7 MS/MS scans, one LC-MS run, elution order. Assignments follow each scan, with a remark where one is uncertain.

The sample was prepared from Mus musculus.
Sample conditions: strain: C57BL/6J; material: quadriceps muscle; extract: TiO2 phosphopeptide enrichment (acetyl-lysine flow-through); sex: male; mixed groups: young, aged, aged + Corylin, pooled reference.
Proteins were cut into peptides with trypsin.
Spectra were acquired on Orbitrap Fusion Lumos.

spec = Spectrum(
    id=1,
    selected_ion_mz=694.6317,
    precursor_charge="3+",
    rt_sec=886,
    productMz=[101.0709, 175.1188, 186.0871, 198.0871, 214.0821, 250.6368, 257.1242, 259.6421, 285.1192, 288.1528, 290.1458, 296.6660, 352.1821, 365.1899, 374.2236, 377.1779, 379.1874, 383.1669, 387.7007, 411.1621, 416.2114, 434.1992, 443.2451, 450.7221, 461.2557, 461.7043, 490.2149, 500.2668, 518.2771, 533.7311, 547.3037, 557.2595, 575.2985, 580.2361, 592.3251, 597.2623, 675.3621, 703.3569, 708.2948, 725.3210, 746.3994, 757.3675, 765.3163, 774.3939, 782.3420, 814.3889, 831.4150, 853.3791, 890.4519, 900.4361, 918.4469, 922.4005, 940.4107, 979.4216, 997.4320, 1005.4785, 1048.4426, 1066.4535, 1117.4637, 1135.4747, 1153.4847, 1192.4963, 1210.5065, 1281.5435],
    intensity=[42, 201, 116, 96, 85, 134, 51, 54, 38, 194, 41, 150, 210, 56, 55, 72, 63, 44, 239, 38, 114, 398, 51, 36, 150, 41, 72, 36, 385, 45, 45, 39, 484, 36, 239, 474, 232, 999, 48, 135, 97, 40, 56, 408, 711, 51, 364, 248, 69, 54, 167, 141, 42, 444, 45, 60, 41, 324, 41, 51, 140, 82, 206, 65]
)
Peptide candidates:
- (tmt)-GSSGGQAGSSGS(ph)AGQYGSDR (98%)
Elemental formula: C75[13C]4H126N26[15N]O37P; Cleavages seen: 17 of 19; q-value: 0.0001
Assigned peaks: 101.0709 [imm(Q)] | 175.1188 [y1] | 186.0871 [int. GQ] | 257.1242 [int. GQA] | 290.1458 [y2] | 374.2236 [b2] | 377.1779 [y3] | 434.1992 [y4] | 443.2451 [b3-H2O] | 461.2557 [b3] | 461.7043 [y9-H3PO4^2+] | 490.2149 [y10-H3PO4^2+] | 500.2668 [b4-H2O] | 518.2771 [b4] | 533.7311 [y11-H3PO4^2+] | 547.3037 [a5] | 575.2985 [b5] | 580.2361 [y5-NH3] | 597.2623 [y5] | 675.3621 [a6] | 703.3569 [b6] | 708.2948 [y6-NH3] | 725.3210 [y6] | 746.3994 [a7] | 757.3675 [b7-NH3] | 765.3163 [y7-NH3] | 774.3939 [b7] | 782.3420 [y7] | 814.3889 [b8-NH3] | 831.4150 [b8] | 853.3791 [y8] | 890.4519 [a9] | 900.4361 [b9-H2O] | 918.4469 [b9] | 922.4005 [y9-H3PO4] | 979.4216 [y10-H3PO4] | 1005.4785 [b10] | 1066.4535 [y11-H3PO4] | 1153.4847 [y12-H3PO4] | 1210.5065 [y13-H3PO4] | 1281.5435 [y14-H3PO4]

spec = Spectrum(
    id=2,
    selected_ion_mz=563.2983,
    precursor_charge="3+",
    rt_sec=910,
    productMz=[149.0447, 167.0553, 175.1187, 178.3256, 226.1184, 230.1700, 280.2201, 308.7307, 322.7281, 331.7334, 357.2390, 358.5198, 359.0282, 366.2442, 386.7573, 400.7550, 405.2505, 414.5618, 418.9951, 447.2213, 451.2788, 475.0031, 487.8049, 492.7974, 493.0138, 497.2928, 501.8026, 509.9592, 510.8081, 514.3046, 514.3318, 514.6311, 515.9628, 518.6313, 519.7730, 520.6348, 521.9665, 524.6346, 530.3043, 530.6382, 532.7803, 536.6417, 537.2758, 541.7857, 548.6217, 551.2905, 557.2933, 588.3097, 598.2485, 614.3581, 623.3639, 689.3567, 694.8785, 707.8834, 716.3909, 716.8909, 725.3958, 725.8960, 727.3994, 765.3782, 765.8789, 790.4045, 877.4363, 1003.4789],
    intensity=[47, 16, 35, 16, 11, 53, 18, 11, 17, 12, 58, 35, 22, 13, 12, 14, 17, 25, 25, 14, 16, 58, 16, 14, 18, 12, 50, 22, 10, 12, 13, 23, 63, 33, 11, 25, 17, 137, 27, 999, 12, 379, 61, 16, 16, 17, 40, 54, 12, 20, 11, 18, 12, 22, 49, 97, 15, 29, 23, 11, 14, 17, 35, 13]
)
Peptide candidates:
- (tmt)-K(tmt)GS(ph)STTPQTSR (95%)
Elemental formula: C61[13C]8H121N18[15N]2O26P; Cleavages seen: 6 of 10; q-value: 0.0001
Assigned peaks: 175.1187 [y1] | 226.1184 [int. PQ] | 230.1700 [cleaved tag] | 322.7281 [b2^2+] | 357.2390 [b3-H3PO4^2+] | 400.7550 [b4-H3PO4^2+] | 451.2788 [b5-H3PO4^2+] | 501.8026 [b6-H3PO4^2+] | 530.6382 [precursor-H3PO4^3+] | 541.7857 [b6-H2O^2+] | 557.2933 [precursor-H2O^3+] | 588.3097 [y5] | 614.3581 [b8-H3PO4^2+] | 689.3567 [y6] | 790.4045 [y7] | 877.4363 [y8] | 1003.4789 [y10-H3PO4]

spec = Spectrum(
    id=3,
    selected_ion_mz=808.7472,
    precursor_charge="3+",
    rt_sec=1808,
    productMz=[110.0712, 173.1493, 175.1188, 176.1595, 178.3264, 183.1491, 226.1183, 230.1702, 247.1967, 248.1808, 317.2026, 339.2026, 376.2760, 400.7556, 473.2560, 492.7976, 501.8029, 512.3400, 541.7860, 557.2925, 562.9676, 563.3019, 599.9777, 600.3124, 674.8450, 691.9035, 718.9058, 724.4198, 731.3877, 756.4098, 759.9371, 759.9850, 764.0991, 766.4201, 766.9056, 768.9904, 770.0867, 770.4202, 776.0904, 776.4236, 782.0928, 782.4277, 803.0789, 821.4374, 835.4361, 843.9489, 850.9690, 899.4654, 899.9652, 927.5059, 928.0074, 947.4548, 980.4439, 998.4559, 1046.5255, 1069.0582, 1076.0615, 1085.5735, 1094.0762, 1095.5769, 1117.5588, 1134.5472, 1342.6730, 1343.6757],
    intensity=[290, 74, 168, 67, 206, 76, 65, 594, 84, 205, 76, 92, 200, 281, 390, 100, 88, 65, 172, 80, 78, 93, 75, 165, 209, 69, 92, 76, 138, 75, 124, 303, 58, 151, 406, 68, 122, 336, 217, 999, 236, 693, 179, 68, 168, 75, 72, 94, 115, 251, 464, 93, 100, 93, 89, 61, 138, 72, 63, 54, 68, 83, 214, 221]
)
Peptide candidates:
- (tmt)-SSS(ph)PGK(tmt)PQAVSSLSSSHSR (80%)
- (tmt)-SS(ph)SPGK(tmt)PQAVSSLSSSHSR (10%)
Assigned peaks for the leading candidate: 110.0712 [imm(H)] | 175.1188 [y1] | 230.1702 [cleaved tag] | 317.2026 [b1] | 473.2560 [b3-H3PO4] | 492.7976 [b6-H3PO4^2+] | 512.3400 [int. PGK(tmt)] | 541.7860 [b6^2+] | 776.0904 [precursor-H3PO4^3+] | 803.0789 [precursor-NH3^3+] | 927.5059 [y16^2+] | 928.0074 [y16^2+ iso1] | 947.4548 [y9] | 1046.5255 [y10] | 1117.5588 [y11] | 1342.6730 [y13] | 1343.6757 [y13 iso1]

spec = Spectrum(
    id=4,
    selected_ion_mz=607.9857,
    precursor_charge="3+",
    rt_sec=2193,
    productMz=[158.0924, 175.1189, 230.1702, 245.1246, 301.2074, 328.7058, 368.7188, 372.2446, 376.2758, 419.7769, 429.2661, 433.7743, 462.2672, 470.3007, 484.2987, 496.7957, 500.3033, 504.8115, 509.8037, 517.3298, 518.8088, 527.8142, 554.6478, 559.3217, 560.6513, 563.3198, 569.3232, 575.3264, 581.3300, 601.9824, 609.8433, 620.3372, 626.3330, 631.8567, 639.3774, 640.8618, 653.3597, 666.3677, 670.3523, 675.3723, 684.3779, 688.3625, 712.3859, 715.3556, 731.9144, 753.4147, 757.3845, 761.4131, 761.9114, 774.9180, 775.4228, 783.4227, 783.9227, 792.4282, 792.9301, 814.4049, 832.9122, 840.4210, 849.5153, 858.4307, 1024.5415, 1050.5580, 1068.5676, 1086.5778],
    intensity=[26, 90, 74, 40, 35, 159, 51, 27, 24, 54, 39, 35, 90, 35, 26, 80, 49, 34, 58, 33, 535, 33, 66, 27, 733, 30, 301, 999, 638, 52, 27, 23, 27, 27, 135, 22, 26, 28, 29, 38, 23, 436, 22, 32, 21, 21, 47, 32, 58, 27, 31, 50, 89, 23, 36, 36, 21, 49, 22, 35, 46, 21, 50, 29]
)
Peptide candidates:
- (tmt)-AAGARPLTS(ph)PESLSR (99%)
Elemental formula: C71[13C]4H130N22[15N]O27P; Cleavages seen: 10 of 14; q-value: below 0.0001
Assigned peaks: 158.0924 [y1-NH3] | 175.1189 [y1] | 230.1702 [cleaved tag] | 245.1246 [y2-NH3] | 301.2074 [b1] | 328.7058 [b5^2+] | 368.7188 [b6-NH3^2+] | 372.2446 [b2] | 429.2661 [b3] | 433.7743 [b7^2+] | 462.2672 [y4] | 484.2987 [b8^2+] | 500.3033 [b4] | 518.8088 [b9-H3PO4^2+] | 575.3264 [precursor-H3PO4^3+] | 601.9824 [precursor-H2O^3+] | 631.8567 [b11-H3PO4^2+] | 639.3774 [b5-NH3] | 670.3523 [y6-H2O] | 675.3723 [b12-H3PO4^2+] | 688.3625 [y6] | 712.3859 [y14-H3PO4^2+] | 715.3556 [b12-H2O^2+] | 731.9144 [b13-H3PO4^2+] | 757.3845 [y7-H3PO4] | 849.5153 [b7-NH3] | 858.4307 [y8-H3PO4] | 1068.5676 [y10-H3PO4]

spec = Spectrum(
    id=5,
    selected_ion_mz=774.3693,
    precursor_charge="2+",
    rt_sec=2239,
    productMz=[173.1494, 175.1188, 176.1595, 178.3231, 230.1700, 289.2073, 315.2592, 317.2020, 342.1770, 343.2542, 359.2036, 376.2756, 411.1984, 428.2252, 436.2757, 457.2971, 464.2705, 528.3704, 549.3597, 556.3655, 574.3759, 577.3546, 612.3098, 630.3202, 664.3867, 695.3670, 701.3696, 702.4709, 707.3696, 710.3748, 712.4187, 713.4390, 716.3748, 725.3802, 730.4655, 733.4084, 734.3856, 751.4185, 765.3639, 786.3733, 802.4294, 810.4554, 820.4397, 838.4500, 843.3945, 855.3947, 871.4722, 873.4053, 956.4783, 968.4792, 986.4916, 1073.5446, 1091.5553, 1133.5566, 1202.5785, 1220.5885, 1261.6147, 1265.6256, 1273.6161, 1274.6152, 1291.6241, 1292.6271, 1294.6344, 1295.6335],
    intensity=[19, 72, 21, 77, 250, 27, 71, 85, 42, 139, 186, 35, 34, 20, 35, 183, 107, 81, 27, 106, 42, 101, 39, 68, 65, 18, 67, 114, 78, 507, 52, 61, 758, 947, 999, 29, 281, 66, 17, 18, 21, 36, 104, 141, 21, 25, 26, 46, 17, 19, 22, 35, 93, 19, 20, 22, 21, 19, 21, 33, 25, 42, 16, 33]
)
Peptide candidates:
- (tmt)-SFISSSPSS(ph)PSR (85%)
- (tmt)-SFISSS(ph)PSSPSR (10%)
- (tmt)-SFISSSPS(ph)SPSR (5%)
Elemental formula: C60[13C]4H104N16[15N]O25P; Cleavages seen: 8 of 11; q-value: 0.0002
Assigned peaks for the leading candidate: 175.1188 [y1] | 230.1700 [cleaved tag] | 289.2073 [a1] | 317.2020 [b1] | 342.1770 [y3-NH3] | 359.2036 [y3] | 428.2252 [y4-H3PO4] | 436.2757 [a2] | 464.2705 [b2] | 549.3597 [a3] | 577.3546 [b3] | 612.3098 [y6-H3PO4] | 664.3867 [b4] | 725.3802 [precursor-H3PO4^2+] | 733.4084 [b5-H2O] | 751.4185 [b5] | 765.3639 [precursor-H2O^2+] | 786.3733 [y8-H3PO4] | 810.4554 [a6] | 820.4397 [b6-H2O] | 838.4500 [b6] | 873.4053 [y9-H3PO4] | 986.4916 [y10-H3PO4] | 1091.5553 [b9-H3PO4] | 1133.5566 [y11-H3PO4]

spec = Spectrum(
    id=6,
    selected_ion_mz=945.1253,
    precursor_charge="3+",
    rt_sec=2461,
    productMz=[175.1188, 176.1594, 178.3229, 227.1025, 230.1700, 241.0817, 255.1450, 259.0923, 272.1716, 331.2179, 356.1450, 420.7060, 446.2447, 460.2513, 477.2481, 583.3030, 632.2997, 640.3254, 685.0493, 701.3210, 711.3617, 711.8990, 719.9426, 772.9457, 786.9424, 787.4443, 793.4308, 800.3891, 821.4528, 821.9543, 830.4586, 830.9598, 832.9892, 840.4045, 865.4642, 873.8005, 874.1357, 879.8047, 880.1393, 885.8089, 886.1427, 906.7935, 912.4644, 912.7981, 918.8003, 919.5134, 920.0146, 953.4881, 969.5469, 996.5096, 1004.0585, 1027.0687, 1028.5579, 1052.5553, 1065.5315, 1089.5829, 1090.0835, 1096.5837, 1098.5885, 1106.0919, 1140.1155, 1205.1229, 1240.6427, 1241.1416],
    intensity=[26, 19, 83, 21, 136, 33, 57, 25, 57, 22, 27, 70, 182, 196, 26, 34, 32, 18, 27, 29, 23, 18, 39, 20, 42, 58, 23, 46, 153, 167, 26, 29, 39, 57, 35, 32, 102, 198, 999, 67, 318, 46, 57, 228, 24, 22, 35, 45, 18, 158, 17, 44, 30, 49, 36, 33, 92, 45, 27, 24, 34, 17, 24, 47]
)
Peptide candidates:
- (tmt)-TDHGAEIVYK(tmt)S(ph)PVVS(ph)GDTSPR (98%)
Elemental formula: C111[13C]8H193N29[15N]2O44P2; Cleavages seen: 13 of 20; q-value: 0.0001
Assigned peaks: 175.1188 [y1] | 230.1700 [cleaved tag] | 255.1450 [y2-NH3] | 272.1716 [y2] | 331.2179 [b1] | 420.7060 [b6^2+] | 446.2447 [b2] | 460.2513 [y4] | 477.2481 [b7^2+] | 583.3030 [b3] | 632.2997 [y6] | 640.3254 [b4] | 701.3210 [y7-H3PO4] | 711.3617 [b5] | 786.9424 [b10^2+] | 787.4443 [b10^2+ iso1] | 800.3891 [y8-H3PO4] | 821.4528 [b11-H3PO4^2+] | 821.9543 [b11-H3PO4^2+ iso1] | 840.4045 [b6] | 912.4644 [precursor-H3PO4^3+] | 919.5134 [b13-H3PO4^2+] | 920.0146 [b13-H3PO4^2+ iso1] | 953.4881 [b7] | 996.5096 [y10-H3PO4] | 1052.5553 [b8]

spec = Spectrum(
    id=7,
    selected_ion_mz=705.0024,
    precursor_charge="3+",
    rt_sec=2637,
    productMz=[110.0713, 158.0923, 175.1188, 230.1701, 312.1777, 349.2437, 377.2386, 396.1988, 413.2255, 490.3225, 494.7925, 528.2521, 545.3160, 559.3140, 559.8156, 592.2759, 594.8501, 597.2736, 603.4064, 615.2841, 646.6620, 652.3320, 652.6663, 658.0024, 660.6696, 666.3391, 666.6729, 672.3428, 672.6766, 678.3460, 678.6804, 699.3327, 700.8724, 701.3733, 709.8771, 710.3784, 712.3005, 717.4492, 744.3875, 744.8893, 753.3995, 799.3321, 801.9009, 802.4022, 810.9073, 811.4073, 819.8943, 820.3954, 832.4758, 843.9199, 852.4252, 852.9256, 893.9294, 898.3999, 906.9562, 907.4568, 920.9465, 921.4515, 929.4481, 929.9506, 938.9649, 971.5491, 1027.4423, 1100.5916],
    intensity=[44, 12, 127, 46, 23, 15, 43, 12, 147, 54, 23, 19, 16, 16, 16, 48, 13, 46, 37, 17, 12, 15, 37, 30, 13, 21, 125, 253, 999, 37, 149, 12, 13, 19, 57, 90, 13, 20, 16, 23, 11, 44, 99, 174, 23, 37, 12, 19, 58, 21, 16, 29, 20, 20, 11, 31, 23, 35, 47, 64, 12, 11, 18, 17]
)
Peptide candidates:
- (tmt)-FIINDREVSDS(ph)DTHR (55%)
- (tmt)-FIINDREVS(ph)DSDTHR (45%)
Assigned peaks for the leading candidate: 110.0713 [imm(H)] | 158.0923 [y1-NH3] | 175.1188 [y1] | 230.1701 [cleaved tag] | 312.1777 [y2] | 349.2437 [a1] | 377.2386 [b1] | 396.1988 [y3-NH3] | 413.2255 [y3] | 490.3225 [b2] | 494.7925 [b6^2+] | 528.2521 [y4] | 559.3140 [b7^2+] | 559.8156 [b7^2+ iso1] | 592.2759 [y10-H3PO4^2+] | 597.2736 [y5-H3PO4] | 603.4064 [b3] | 672.3428 [precursor-H3PO4^3+] | 699.3327 [precursor-NH3^3+] | 700.8724 [b10-H2O^2+] | 701.3733 [b10-H2O^2+ iso1] | 709.8771 [b10^2+] | 710.3784 [b10^2+ iso1] | 712.3005 [y6-H3PO4] | 717.4492 [b4] | 744.3875 [b11-H3PO4^2+] | 744.8893 [b11-H3PO4^2+ iso1] | 799.3321 [y7-H3PO4] | 801.9009 [b12-H3PO4^2+] | 802.4022 [b12-H3PO4^2+ iso1] | 819.8943 [y14-H3PO4^2+] | 820.3954 [y14-H3PO4^2+ iso1] | 832.4758 [b5] | 852.4252 [b13-H3PO4^2+] | 852.9256 [b13-H3PO4^2+ iso1] | 898.3999 [y8-H3PO4] | 920.9465 [b14-H3PO4^2+] | 921.4515 [b14-H3PO4^2+ iso1] | 971.5491 [b6-NH3] | 1027.4423 [y9-H3PO4] | 1100.5916 [b7-NH3]